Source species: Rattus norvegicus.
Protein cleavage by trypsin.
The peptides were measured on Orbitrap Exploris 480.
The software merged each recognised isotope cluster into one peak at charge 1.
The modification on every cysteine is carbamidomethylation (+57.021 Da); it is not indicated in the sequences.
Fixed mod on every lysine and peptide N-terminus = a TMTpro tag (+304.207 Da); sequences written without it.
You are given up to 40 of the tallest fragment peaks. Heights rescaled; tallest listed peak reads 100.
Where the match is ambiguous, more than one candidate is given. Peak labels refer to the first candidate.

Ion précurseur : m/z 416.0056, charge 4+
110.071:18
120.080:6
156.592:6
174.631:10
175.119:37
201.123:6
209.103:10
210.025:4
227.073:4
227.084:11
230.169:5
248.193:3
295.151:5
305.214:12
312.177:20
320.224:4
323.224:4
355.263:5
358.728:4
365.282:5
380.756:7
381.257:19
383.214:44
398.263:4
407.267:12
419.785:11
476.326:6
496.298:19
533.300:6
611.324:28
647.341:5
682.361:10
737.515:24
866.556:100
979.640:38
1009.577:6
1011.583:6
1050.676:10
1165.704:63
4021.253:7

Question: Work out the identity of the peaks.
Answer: 175.119 y_1 +R, 312.177 y_2 +H, 156.592 y_2++, 383.214 y_3 +A, 496.298 y_4 +I, 611.324 y_5 +D, 682.361 y_6 +A, 737.515 b_1 +K, 866.556 b_2 +E, 979.640 b_3 +L, 1050.676 b_4 +A, 1165.704 b_5 +D, 295.151 y_2-NH3, 209.103 int(AH), 110.071 immonium H, 305.214 whole tag

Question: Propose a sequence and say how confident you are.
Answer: KELADIAHR
Posterior probability: 99%

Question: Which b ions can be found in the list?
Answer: b1, b2, b3, b4 and b5.

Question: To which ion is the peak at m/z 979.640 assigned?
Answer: The signal at m/z 979.640 is annotated b_3: the first 3 residues (KEL), charge 1+.

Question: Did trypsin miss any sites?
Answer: 1, located after K1.

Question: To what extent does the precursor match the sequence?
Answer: Calculated m/z 416.0052 implies an error of +0.9 ppm.